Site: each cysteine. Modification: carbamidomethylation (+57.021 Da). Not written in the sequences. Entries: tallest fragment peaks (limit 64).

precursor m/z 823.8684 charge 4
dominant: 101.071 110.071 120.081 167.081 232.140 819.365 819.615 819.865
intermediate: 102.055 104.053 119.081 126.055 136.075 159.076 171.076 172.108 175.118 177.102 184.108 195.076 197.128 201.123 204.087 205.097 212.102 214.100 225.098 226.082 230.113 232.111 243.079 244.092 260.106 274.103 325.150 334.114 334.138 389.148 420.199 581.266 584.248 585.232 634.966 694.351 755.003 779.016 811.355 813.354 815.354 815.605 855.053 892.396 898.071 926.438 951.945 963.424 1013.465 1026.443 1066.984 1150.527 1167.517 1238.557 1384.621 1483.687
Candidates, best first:
  QMENVQTQAMNDPNAHVFSHSTMISFDGR: 0.99
Formula: C137H210N42O47S3; Theoretical neutral mass: 3291.4496 Da; Mass error: -1.5 ppm; Cleavages seen: 15 of 28; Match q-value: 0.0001; Observed mass: 3291.444 Da
What each peak is:
y2	232.140
imm. F	120.081
imm. H	110.071
p-17^4	819.615
p-17^4 isotope	819.865
p-18^4	819.365
a1	101.071
y17^2	951.945
internal PN-28	184.108
y5	581.266
internal PN	212.102
imm. M	104.053
b5-17	585.232
imm. E	102.055
y1	175.118
y9	1013.465
internal EN	244.092
b2-17	243.079
y13	1483.687
y17^3	634.966
internal QT	230.113
y6	694.351
y12	1384.621
b3	389.148
a2	232.111
y21^2	1167.517
y23^3	855.053
y10	1150.527
internal SH	225.098
b5-18	584.248
internal IS	201.123
internal PNAH	420.199
b7-18	813.354
b2	260.106
y20^3	755.003
internal EN-18	226.082
y8	926.438

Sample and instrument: Sample: Brugia malayi. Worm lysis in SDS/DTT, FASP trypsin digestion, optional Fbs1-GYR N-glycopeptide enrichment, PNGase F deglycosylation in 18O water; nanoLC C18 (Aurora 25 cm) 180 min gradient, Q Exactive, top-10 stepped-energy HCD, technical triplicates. Sample details: material: whole worms; time: adult male; treatment: PNGase F deglycosylation in 18O water; extract: total tryptic peptides (no enrichment). enzyme=trypsin. Recorded on Q Exactive.